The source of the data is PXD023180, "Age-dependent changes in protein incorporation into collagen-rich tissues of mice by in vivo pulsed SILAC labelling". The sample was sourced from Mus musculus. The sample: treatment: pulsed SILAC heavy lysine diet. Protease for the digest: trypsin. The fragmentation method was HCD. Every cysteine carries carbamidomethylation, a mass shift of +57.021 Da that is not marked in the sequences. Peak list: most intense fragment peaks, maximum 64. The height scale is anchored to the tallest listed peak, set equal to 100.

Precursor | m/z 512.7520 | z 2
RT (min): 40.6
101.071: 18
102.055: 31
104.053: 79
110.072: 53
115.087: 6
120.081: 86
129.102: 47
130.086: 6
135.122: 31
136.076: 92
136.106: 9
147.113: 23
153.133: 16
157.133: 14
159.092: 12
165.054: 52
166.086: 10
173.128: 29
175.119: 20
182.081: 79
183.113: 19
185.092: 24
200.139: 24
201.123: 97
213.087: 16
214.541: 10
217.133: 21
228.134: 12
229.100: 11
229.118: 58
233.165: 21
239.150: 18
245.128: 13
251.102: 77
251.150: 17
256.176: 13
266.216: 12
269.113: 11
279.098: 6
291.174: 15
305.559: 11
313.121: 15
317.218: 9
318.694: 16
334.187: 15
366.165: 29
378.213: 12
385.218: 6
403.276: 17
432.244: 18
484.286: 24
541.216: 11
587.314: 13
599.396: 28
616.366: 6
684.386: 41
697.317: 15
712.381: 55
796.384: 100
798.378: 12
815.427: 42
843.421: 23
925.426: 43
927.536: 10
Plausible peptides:
1. VEVRPMMY	99%
Mods: none | Calculated mass: 1023.4882 Da | Share of listed intensity explained: 46% | Bonds covered: 7 of 7 | Protein: Dihydrolipoyllysine-residue succinyltransferase component of 2-oxoglutarate dehydrogenase complex, mitochondrial (Dlst, Q9D2G2) | Protein positions: 411-418 | Species: Mus musculus | Observed mass: 1023.489 Da | Specificity: one end was not made by the enzyme | Residues whose order the peaks leave open: none
Fragment ions:
796.38,y6
201.12,a2
136.08,immonium Y
182.08,y1
104.05,immonium M
229.12,b2
712.38,b6
925.43,y7
815.43,a7
684.39,a6
102.06,immonium E
484.29,b4
843.42,b7
697.32,y5
291.17,b5²⁺
313.12,y2
541.22,y4
385.22,EVR internal